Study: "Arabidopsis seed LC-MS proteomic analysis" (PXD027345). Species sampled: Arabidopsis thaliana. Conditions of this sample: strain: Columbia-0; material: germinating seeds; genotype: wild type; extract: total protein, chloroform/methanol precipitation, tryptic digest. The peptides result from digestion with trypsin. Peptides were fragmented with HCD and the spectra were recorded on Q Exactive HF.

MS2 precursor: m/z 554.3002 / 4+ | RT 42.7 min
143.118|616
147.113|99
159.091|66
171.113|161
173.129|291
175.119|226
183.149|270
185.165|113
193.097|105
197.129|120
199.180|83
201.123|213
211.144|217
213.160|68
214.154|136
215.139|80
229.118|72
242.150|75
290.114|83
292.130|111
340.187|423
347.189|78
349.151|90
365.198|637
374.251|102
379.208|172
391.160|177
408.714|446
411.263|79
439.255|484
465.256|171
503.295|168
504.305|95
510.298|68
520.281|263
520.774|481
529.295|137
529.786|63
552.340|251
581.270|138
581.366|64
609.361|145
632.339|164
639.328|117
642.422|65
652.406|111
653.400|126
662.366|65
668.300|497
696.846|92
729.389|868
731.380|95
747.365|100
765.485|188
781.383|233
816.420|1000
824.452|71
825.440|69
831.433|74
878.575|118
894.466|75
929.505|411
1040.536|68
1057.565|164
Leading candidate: GLPLEVITNGYQISPEEAKR
Chance of being right: 99%
Elemental formula: C98H160N26O32
Precursor mass error: +1.1 ppm
Share of listed intensity explained: 74%
Bond coverage: 12 of 19
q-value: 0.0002
From protein: 12S seed storage protein CRB (CRB, P15456)
Labelled peaks: 143.118 is a2; 171.113 is b2; 173.129 is internal-IS-CO; 175.119 is y1; 183.149 is internal-LP-CO; 185.165 is internal-VI-CO; 197.129 is internal-IT-H2O; 201.123 is internal-IS; 211.144 is internal-LP; 213.160 is internal-VI; 214.154 is internal-QI-CO; 215.139 is internal-IT; 229.118 is internal-EV; 242.150 is internal-QI; 292.130 is internal-YQ; 340.187 is internal-PLE; 349.151 is internal-GYQ; 365.198 is y6²⁺; 374.251 is y3; 408.714 is y7²⁺; 439.255 is internal-PLEV; 465.256 is y8²⁺; 503.295 is y4; 510.298 is b5; 520.281 is y9-H2O²⁺; 520.774 is y9-NH3²⁺; 552.340 is internal-PLEVI; 581.366 is a6; 609.361 is b6; 632.339 is y5; 639.328 is y11²⁺; 729.389 is y6; 816.420 is y7; 929.505 is y8; 1040.536 is y9-NH3; 1057.565 is y9